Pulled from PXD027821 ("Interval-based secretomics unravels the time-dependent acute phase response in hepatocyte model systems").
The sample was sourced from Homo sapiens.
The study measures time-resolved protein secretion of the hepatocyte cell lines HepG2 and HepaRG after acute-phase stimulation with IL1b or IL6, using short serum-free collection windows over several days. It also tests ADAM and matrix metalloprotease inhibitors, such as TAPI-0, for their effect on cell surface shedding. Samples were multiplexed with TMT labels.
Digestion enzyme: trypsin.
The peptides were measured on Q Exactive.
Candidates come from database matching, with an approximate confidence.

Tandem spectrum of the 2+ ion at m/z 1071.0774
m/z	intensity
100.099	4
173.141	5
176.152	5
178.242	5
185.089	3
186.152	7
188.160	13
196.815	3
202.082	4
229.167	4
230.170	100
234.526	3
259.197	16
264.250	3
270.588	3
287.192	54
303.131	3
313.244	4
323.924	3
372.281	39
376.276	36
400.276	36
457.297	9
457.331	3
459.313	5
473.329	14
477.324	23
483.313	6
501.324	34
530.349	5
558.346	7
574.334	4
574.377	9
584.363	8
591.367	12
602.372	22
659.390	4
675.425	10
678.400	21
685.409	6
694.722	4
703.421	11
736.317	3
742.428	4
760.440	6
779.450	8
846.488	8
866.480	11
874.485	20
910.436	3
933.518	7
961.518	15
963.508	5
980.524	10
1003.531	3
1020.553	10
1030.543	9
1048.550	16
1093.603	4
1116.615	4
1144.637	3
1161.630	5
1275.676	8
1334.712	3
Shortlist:
1) [TMT6plex]-GLTTTGNSSLNSTSNTK[TMT6plex] | confident, 99%
Mods: a TMT 6/10/11-plex tag on the N-terminus and a TMT 6/10/11-plex tag on K17
Calculated mass: 2140.1377 Da
Precursor error: +1.2 ppm
Intensity explained: 83%
Bonds covered: 16 of 16
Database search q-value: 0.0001
Protein match: Zinc finger RNA-binding protein (ZFR, Q96KR1)
Precursor neutral mass: 2140.140 Da
Order not fixed by the main ion series: none
Annotated peaks: 202.082 = int NS, 230.170 = tag ion, 259.197 = a1, 287.192 = b1, 303.131 = int NST, 372.281 = a2, 376.276 = y1, 400.276 = b2, 459.313 = y2-H2O, 473.329 = a3, 477.324 = y2, 483.313 = b3-H2O, 501.324 = b3, 574.377 = a4, 584.363 = b4-H2O, 591.367 = y3, 602.372 = b4, 675.425 = a5, 678.400 = y4, 685.409 = b5-H2O, 703.421 = b5, 742.428 = b6-H2O, 760.440 = b6, 779.450 = y5, 846.488 = a7, 866.480 = y6, 874.485 = b7, 933.518 = a8, 961.518 = b8, 980.524 = y7, 1020.553 = a9, 1030.543 = b9-H2O, 1048.550 = b9, 1093.603 = y8, 1161.630 = b10, 1275.676 = b11